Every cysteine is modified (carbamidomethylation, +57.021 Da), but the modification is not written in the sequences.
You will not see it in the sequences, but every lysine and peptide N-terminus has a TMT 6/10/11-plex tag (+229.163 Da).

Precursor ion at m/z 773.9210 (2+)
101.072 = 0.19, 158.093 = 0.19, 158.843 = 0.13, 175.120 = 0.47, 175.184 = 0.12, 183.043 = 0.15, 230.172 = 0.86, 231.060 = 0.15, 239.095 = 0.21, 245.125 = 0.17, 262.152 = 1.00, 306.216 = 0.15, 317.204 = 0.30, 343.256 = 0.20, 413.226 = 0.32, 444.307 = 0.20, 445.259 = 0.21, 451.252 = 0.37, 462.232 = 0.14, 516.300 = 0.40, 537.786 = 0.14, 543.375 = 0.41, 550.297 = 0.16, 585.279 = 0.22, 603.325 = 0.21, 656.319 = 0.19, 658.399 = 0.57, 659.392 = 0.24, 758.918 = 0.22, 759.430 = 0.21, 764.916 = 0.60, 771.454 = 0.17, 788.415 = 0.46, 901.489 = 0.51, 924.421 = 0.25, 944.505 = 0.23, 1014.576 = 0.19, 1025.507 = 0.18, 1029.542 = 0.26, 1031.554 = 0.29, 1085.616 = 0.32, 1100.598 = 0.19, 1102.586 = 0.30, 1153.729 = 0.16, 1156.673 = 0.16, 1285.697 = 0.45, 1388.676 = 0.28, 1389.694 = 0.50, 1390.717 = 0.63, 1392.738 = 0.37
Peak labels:
  175.120 y1 +R
  262.152 y2 +S
  462.232 y4 +AE
  759.430 y7 +LLA
  944.505 y9 +GQ
  1031.554 y10 +S
  1102.586 y11 +A
  317.204 b1 +S
  445.259 b2 +Q
  516.300 b3 +A
  603.325 b4 +S
  788.415 b6 +GQ
  901.489 b7 +L
  1014.576 b8 +L
  1085.616 b9 +A
  1156.673 b10 +A
  1285.697 b11 +E
  158.093 y1-NH3
  245.125 y2-NH3
  764.916 precursor-H2O++
  101.072 imm. Q
  230.172 tag ion
Best candidate: SQASGQLLAAESR
Chance of being right: 99%
Calculated monoisotopic mass: 1545.8314 Da | Precursor error: -2.5 ppm | Bond coverage: 11 of 12 | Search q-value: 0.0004 | Species: Mus musculus | Neutral mass: 1545.827 Da | Residues the ladder does not order: G5-Q6

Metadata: The sample was obtained from Mus musculus. Recorded for this sample: material: brain; tmt mix: wobbler and wild type; fraction: 5. Digested with trypsin. Acquired on Q Exactive.